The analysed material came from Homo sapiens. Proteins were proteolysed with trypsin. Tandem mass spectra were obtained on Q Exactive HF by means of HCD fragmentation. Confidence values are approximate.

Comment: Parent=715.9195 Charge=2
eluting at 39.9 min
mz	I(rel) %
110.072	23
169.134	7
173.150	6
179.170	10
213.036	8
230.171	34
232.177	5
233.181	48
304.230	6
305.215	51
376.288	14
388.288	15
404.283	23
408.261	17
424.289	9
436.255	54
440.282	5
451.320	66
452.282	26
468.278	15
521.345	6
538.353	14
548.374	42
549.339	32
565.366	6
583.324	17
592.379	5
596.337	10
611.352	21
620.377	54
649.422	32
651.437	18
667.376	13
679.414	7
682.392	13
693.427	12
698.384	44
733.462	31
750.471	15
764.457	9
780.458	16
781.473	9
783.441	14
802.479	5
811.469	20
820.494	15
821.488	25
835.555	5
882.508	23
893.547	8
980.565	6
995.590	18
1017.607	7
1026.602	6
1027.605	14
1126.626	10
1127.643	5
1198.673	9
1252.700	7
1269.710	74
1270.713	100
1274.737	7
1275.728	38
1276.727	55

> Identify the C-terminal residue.
Lysine, K.

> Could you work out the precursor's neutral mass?
1429.824 Da, found by subtracting 1.00728 from the m/z and multiplying the difference by 2.

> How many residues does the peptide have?
Its length is 7 residues.

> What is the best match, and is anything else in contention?
[TMTpro]-MLALSC[Carbamidomethyl]K[TMTpro]
Certainty: 0.99

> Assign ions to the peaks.
305.215 is whole tag, 408.261 is a1, 436.255 is b1, 451.320 is y1, 521.345 is a2, 549.339 is b2, 592.379 is a3, 611.352 is y2, 620.377 is b3, 698.384 is y3, 733.462 is b4, 802.479 is b5-H2O, 811.469 is y4, 820.494 is b5, 882.508 is y5, 995.590 is y6

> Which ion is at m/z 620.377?
The ion b3 gives the peak at m/z 620.377; it corresponds to the first 3 residues (MLA), charge 1+.

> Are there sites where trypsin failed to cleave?
Missed sites: 0.

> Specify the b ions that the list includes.
b1, b2, b3, b4 and b5.